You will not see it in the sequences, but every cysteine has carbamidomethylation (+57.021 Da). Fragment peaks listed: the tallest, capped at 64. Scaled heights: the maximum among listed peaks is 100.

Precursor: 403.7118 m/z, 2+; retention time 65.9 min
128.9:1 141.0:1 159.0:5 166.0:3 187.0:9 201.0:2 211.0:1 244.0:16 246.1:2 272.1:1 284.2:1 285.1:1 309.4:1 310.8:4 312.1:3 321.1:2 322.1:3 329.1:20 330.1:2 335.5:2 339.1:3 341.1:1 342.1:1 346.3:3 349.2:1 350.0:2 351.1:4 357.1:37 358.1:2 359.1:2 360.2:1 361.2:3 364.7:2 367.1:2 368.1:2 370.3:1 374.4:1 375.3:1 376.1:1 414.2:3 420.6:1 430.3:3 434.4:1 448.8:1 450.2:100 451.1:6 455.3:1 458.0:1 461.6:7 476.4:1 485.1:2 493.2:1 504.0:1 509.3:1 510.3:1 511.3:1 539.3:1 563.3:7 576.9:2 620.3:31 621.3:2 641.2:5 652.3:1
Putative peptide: DAGLGARF
Confidence in the match: 0.90
Chemical formula: C35H55N11O11 | Calculated mass: 805.4083 Da | Backbone bonds with an ion: 7 of 7 | Observed mass: 805.409 Da | Order taken from the database: none
Peaks accounted for: 450.2 y(4), 357.1 b(4), 620.3 y(6), 329.1 a(4), 244.0 b(3), 187.0 b(2), 563.3 y(5), 451.1 y(4) 13C, 159.0 a(2), 641.2 b(7), 414.2 b(5), 339.1 b(4)-18, 322.1 y(2), 346.3 y(7)^2, 166.0 y(1), 485.1 b(6), 358.1 b(4) 13C, 621.3 y(6) 13C

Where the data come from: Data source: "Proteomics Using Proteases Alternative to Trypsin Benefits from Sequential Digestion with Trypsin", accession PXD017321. This sample is of Schizosaccharomyces pombe OY26 origin. Sample details: strain: oy26; material: whole cell lysate; extract: in-gel digest with AspN. Digested with Asp-N. Note that the data were acquired on LTQ Orbitrap Elite with CID fragmentation. Low-resolution MS/MS; allow 0.5 m/z on fragment masses.